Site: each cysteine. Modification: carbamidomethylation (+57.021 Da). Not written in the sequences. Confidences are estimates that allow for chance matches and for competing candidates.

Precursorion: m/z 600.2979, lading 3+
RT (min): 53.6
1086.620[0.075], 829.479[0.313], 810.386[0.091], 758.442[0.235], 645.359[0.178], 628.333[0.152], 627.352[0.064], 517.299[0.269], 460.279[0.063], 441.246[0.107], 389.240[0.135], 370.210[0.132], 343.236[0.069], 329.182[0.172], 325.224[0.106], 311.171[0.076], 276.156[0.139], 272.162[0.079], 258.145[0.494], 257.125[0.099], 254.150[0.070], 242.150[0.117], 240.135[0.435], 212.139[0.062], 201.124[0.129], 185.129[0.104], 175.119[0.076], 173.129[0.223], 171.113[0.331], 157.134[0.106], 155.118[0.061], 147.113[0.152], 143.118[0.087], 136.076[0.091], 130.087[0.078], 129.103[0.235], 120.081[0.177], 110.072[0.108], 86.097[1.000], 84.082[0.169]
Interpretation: QQIINEEGTELFSYK 90%
Mods: none; Mass error: -3.7 ppm; Matched intensity: 34%; Bond coverage: 4 of 14; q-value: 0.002; Taxon: Felis catus; Stretches of unproven order: I4-E10, L11-Y14
Assigned peaks: 147.11 y_1, 329.18 y_5^2+, 257.13 b_2, 370.21 b_3, 129.10 y_1-H2O, 130.09 y_1-NH3, 84.08 immonium K-NH3, 86.10 immonium L/I, 120.08 immonium F, 136.08 immonium Y

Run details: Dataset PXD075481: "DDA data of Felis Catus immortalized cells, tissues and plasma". Species sampled: Felis catus. Sample conditions: material: brain tissue; health: healthy. Digested with trypsin. Recorded with HCD fragmentation (instrument: Q Exactive HF).